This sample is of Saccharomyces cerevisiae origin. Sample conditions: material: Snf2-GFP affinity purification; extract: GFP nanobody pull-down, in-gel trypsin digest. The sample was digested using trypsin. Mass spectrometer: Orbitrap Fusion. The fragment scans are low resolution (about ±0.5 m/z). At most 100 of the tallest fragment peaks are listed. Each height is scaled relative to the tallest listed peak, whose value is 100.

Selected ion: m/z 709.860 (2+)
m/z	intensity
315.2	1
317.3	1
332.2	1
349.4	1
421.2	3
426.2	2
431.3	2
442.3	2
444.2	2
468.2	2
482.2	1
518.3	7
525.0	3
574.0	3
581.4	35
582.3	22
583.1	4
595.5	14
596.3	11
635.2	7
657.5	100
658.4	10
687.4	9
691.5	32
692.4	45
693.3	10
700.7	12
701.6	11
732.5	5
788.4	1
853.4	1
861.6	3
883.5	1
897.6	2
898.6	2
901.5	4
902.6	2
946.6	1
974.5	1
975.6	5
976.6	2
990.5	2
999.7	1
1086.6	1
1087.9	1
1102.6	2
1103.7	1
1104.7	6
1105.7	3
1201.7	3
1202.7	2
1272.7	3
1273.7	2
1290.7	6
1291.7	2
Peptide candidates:
* KE[Carbamidomethyl]ENETISNVAK (moderate)
Precursor neutral mass: 1417.705 Da
Explained peaks:
y3 317.3
b3-H2O 426.2
y5 518.3
b5 687.4
precursor-H2O^2 700.7
y7 732.5
y8 861.6
b7-H2O 883.5
b7 901.5
b7 13C 902.6
y9 975.6
y9 13C 976.6
b9 1102.6
b9 13C 1103.7
y10 1104.7
y10 13C 1105.7
b10 1201.7
b10 13C 1202.7
y11 1290.7
y11 13C 1291.7